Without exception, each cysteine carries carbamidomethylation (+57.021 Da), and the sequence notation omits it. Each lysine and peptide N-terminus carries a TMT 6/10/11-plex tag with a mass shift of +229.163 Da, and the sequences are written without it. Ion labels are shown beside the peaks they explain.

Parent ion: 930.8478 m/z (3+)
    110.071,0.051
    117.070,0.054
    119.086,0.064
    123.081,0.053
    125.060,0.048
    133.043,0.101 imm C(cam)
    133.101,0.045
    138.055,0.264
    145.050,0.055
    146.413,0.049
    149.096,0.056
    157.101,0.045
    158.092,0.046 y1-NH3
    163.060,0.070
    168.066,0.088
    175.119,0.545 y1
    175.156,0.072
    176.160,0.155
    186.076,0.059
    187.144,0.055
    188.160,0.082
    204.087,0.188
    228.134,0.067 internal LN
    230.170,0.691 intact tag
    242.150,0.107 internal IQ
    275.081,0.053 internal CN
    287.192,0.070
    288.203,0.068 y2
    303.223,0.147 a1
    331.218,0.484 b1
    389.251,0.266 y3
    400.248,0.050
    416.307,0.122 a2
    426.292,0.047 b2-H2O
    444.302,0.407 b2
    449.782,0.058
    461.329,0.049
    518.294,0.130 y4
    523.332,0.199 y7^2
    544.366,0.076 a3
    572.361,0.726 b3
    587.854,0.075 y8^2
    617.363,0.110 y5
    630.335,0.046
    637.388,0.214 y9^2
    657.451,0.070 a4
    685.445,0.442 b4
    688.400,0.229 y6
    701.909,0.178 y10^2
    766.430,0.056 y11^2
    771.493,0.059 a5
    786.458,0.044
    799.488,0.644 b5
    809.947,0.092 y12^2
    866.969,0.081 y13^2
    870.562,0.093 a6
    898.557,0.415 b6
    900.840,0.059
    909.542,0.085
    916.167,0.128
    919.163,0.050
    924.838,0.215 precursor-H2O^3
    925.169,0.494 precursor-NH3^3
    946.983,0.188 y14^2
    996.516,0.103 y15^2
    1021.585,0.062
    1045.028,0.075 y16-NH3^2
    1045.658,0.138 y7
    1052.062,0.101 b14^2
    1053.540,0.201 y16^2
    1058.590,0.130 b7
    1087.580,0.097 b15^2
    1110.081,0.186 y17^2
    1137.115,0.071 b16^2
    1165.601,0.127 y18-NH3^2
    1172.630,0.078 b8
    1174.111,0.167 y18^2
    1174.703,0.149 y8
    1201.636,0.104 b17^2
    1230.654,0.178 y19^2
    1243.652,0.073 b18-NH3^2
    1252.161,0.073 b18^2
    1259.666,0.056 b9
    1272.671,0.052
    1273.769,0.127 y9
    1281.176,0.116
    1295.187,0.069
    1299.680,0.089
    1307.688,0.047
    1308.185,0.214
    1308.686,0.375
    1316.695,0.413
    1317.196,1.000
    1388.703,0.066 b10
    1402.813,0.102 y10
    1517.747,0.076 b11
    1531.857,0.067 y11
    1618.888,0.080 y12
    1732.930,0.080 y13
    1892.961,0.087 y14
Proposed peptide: TIQLNVCNSEEVEKAVETIR
Reliability: 99%
Other candidates: n/a
Modifications: only the fixed ones
Molecular formula: C113[13C]8H206N30[15N]2O40S
Error: +7.8 ppm
Matched intensity: 70%
Bonds covered: 19 of 19
Source protein: D-beta-hydroxybutyrate dehydrogenase, mitochondrial (Bdh1, Q80XN0)
Protein positions: 109-128
Species: Mus musculus
Measured neutral mass: 2789.522 Da
Stretches of unproven order: none

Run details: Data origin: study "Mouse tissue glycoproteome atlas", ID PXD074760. Sample: Mus musculus. This study builds a tissue-resolved N-glycoproteome and proteome atlas of adult male and female C57BL/6N mice across 19 tissues to find sex-linked glycosylation differences. For each tissue, digests from five male and five female mice plus a pooled reference were TMT11plex-labelled, then analysed as HILIC-enriched glycopeptide and unenriched peptide fractions. RIPA lysis, acetone precipitation, reduction/alkylation, trypsin digestion, TMT11plex labelling per tissue (5 male, 5 female, pooled reference), ZIC-HILIC glycopeptide enrichment; nanoLC on Aurora column, Orbitrap Exploris 240, positive DDA, stepped HCD for glycopeptides. Recorded for this sample: strain: C57BL/6N; material: small intestine; extract: glycopeptide enriched (ZIC-HILIC); sex: 5 male and 5 female mice plus pooled reference in one TMT set. Digestion of the proteins employed trypsin. Spectra were recorded on Orbitrap Exploris 240 using HCD fragmentation.